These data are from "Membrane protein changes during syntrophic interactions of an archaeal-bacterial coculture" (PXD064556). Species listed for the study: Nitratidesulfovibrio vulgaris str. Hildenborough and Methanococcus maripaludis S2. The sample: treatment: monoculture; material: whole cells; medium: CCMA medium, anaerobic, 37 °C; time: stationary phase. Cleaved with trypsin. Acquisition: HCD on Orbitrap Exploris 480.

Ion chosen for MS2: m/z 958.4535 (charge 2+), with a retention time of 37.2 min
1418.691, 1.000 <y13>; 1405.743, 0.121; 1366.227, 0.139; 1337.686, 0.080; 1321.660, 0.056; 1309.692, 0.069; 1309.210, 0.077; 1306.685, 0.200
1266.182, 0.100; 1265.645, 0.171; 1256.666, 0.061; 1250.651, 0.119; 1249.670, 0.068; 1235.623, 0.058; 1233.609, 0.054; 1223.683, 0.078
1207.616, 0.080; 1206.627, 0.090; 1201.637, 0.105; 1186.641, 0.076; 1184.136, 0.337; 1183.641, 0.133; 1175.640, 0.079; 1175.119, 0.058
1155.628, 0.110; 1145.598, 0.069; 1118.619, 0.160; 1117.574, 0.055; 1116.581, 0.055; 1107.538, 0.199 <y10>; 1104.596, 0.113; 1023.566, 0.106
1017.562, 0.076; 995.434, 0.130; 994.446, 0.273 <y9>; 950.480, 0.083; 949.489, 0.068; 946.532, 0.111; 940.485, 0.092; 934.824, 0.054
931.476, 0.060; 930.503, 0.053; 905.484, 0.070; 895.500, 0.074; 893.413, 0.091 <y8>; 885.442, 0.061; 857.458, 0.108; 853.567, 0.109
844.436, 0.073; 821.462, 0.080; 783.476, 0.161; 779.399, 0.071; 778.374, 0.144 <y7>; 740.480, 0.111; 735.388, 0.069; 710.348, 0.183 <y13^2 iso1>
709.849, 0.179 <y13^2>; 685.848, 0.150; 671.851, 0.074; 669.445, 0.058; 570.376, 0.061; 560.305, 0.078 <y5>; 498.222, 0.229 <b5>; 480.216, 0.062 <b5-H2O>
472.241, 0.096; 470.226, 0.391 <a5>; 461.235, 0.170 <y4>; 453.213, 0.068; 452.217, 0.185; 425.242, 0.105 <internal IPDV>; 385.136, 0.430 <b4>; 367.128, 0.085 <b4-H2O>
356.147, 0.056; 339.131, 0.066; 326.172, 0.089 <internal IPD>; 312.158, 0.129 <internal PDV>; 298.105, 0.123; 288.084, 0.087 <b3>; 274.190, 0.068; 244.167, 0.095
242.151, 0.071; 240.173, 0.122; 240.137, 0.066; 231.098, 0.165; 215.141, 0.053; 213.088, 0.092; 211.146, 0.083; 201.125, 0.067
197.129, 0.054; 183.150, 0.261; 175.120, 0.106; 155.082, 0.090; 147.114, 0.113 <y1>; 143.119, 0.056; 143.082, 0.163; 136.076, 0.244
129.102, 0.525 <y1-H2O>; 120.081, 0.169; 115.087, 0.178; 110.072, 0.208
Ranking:
1) DDGPIPDVITDAM[+15.9949]VAQDK (0.80)
2) DDGPIPDVITDSMVAQDK (0.10)
Different peptides fit this precursor.